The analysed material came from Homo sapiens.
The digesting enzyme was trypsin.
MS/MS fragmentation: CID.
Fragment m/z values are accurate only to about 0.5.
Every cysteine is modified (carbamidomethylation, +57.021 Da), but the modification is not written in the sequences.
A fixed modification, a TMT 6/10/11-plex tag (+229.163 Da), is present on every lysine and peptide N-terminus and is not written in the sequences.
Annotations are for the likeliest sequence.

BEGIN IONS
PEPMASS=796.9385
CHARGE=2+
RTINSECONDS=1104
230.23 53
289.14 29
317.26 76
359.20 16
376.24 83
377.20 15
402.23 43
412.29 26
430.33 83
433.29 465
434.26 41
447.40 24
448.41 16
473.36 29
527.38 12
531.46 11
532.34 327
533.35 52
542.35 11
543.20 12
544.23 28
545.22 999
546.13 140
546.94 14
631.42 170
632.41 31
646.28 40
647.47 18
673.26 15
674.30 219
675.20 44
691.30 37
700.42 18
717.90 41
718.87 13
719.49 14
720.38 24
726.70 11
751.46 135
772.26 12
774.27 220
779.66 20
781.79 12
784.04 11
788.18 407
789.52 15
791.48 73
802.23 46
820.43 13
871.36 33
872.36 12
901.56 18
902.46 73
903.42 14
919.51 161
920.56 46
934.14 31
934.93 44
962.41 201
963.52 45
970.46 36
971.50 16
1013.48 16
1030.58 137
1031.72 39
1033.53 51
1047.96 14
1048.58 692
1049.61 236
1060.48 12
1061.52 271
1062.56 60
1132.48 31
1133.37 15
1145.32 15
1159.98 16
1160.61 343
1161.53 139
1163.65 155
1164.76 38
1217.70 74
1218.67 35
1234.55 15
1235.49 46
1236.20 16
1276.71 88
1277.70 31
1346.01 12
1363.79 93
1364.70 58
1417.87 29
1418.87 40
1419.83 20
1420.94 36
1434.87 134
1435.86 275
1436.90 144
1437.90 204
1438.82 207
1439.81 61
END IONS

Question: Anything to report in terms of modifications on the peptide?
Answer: None to report.

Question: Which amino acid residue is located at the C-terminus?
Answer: K = lysine.

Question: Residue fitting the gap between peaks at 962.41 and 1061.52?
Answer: Measured gap 99.11 versus residue mass 99.07: a match to valine (V).

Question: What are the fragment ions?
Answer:
- a1, 289.14
- b1, 317.26
- y1, 376.24
- y1 iso1, 377.20
- a2, 402.23
- b2-18, 412.29
- b2, 430.33
- y2, 433.29
- y2 iso1, 434.26
- y3, 532.34
- y3 iso1, 533.35
- b3, 545.22
- b3 iso1, 546.13
- y4, 631.42
- y4 iso1, 632.41
- a4, 646.28
- b4, 674.30
- b4 iso1, 675.20
- parent-18^2, 788.18
- y5, 791.48
- y6-17, 902.46
- y6-17 iso1, 903.42
- y6, 919.51
- y6 iso1, 920.56
- b6, 962.41
- b6 iso1, 963.52
- y7-18, 1030.58
- y7-18 iso1, 1031.72
- a7, 1033.53
- y7, 1048.58
- y7 iso1, 1049.61
- b7, 1061.52
- b7 iso1, 1062.56
- b8, 1160.61
- b8 iso1, 1161.53
- y8, 1163.65
- y8 iso1, 1164.76
- b9, 1217.70
- b9 iso1, 1218.67
- y9, 1276.71
- y9 iso1, 1277.70

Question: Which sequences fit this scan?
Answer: SLDEQCVVGK (0.99)

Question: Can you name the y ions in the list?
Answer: y1, y2, y3, y4, y5, y6, y7, y8 and y9.

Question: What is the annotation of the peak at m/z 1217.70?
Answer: m/z 1217.70 is due to b9, that is, the first 9 residues (SLDEQCVVG), charge 1+.